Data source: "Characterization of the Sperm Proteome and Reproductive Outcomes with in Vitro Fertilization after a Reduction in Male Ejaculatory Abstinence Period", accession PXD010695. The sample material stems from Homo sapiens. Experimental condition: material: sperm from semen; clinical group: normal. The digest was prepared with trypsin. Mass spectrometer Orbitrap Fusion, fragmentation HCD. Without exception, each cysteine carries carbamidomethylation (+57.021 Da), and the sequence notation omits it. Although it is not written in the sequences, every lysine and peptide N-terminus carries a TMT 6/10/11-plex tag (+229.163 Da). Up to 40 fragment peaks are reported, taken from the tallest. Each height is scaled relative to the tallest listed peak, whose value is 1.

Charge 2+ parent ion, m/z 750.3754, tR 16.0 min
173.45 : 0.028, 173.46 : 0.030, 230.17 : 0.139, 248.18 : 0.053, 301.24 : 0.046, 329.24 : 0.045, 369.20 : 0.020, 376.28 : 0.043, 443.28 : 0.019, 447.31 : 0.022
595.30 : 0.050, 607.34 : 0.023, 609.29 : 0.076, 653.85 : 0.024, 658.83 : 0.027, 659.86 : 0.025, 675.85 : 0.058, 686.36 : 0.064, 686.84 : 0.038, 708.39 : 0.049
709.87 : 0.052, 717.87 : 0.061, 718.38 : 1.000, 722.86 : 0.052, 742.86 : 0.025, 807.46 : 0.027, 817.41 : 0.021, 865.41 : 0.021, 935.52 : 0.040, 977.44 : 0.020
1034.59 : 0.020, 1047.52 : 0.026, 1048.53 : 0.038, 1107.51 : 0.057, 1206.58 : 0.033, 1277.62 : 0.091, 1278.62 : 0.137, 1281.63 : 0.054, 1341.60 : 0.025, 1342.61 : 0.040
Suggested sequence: VNQDMCM(+15.99)K
Match probability: 90%
PTMs: oxidation on M7
Molecular formula: C55[13C]8H108N14[15N]2O19S3
Precursor mass error: +1.0 ppm
Intensity explained: 54%
Backbone bonds with an ion: 6 of 7
Taxon: Homo sapiens
Residues whose order the peaks leave open: Q3-D4
Explained peaks: intact tag = 230.17, a(1) = 301.24, b(1) = 329.24, y(1) = 376.28, b(2) = 443.28, b(4) = 686.36, precursor-CH4SO^2 = 718.38, b(5) = 817.41, y(5)-CH4SO = 865.41, b(6) = 977.44, y(7)-CH4SO = 1107.51